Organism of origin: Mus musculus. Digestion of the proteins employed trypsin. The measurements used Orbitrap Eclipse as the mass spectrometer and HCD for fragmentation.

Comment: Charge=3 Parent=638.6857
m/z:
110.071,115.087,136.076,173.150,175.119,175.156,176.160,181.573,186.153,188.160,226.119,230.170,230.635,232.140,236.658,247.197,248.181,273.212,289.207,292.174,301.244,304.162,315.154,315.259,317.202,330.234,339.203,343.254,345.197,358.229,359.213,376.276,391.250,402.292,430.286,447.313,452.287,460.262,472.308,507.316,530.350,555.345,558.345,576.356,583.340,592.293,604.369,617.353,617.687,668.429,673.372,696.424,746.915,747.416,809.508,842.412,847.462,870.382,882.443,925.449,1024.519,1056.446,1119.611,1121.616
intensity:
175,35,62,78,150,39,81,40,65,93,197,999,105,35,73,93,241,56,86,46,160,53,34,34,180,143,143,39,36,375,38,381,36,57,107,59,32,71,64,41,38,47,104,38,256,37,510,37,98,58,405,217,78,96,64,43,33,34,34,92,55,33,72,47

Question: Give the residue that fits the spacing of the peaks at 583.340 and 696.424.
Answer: Subtraction gives 113.084, which matches the residue mass of leucine or isoleucine (L/I) (113.084).

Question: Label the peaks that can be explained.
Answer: 175.119: y1 | 230.170: intact tag | 230.635: y3++ | 304.162: y2 | 330.234: a1 | 339.203: PQL internal | 358.229: b1 | 452.287: PQLI internal | 460.262: y3 | 555.345: a3 | 583.340: b3 | 617.353: parent-CH4SO+++ | 668.429: a4 | 696.424: b4 | 809.508: b5 | 842.412: y7-NH3

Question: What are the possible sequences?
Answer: [TMT6plex]-QPQLIVM[Oxidation]GNLDRER [99%]